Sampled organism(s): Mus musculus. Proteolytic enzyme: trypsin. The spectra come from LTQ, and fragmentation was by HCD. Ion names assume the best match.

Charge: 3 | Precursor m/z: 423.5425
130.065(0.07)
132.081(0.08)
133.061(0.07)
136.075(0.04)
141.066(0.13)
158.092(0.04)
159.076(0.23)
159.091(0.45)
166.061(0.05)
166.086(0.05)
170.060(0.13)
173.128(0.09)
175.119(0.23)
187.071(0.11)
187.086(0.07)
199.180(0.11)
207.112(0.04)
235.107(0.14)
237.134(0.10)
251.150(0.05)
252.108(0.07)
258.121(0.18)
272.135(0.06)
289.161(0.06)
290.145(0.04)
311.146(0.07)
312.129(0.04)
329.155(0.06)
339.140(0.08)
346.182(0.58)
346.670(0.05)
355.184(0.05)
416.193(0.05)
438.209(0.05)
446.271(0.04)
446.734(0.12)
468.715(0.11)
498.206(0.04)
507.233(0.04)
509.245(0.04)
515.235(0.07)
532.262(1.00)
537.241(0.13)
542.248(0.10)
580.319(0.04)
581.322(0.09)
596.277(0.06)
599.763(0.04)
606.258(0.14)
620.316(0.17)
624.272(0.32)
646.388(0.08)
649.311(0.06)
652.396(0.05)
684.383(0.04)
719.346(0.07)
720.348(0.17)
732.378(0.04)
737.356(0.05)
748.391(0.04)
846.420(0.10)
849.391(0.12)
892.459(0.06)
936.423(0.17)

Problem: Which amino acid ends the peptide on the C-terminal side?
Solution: R, that is, arginine.

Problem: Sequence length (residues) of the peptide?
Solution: Number of residues: 11.

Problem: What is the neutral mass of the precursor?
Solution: Multiplying (m/z − 1.00728) by 3 gives a neutral mass of 1267.606 Da.

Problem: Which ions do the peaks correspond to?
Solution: y1 +R at 175.119, y2 +N at 289.161, y3 +G at 346.182, y4 +W at 532.262, y6 +SL at 732.378, y7 +N at 846.420, b2 +DA at 187.071, b5 +VHN at 537.241, b6 +S at 624.272, b7 +L at 737.356, y1-NH3 at 158.092, y2-NH3 at 272.135, y3-NH3 at 329.155, y4-NH3 at 515.235, y4-NH3++ at 258.121, b6-H2O at 606.258, b7-H2O at 719.346, a2 at 159.076, a5 at 509.245, a6 at 596.277, internal VH at 237.134, internal HN at 252.108, internal HNS at 339.140, internal VHNS at 438.209, W immonium at 159.091

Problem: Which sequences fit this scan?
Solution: DAVHNSLWGNR
Confidence: 99%
Competing matches: none found